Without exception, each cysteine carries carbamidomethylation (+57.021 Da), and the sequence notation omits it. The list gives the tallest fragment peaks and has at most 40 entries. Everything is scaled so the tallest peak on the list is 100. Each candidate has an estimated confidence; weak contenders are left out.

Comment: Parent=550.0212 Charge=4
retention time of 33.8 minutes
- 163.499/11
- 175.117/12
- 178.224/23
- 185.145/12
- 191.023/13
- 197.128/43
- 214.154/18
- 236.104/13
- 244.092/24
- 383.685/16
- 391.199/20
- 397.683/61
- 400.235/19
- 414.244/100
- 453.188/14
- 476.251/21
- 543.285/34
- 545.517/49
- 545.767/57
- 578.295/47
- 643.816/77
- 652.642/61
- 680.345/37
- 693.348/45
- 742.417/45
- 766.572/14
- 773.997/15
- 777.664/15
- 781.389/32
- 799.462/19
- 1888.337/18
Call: QLSTMNHVMFGGLTHEPAAR
Estimated confidence: very strong
PTMs: none | Elemental formula: C94H149N29O28S2 | Calculated mass: 2196.0568 Da | Bond coverage: 10 of 19 | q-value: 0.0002 | Taxon: Mycolicibacterium smegmatis | Measured neutral mass: 2196.056 Da
Explained peaks: 175.117: y1, 214.154: a2, 391.199: y7²⁺, 397.683: b7-H2O²⁺, 414.244: y4, 476.251: y9²⁺, 543.285: y5, 545.517: prec-H2O⁴⁺, 545.767: prec-H2O⁴⁺ 13C, 578.295: y11²⁺, 643.816: y12²⁺, 652.642: y18³⁺, 680.345: y6, 693.348: y13²⁺, 781.389: y7

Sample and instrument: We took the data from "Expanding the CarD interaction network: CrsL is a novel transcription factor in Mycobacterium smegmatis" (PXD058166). The biological source of the sample is Mycolicibacterium smegmatis. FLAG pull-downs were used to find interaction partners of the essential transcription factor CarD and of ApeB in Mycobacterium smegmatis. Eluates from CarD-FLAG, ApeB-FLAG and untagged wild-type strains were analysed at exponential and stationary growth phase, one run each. Sample conditions: material: cells; genotype: wild type (untagged); time: stationary phase (24 h); medium: Middlebrook 7H9 with 0.2% glycerol and 0.05% Tween 80; extract: anti-FLAG immunoprecipitation eluate. Peptides were produced with trypsin as the protease. MS2 spectra: HCD, acquired on Orbitrap Fusion Lumos.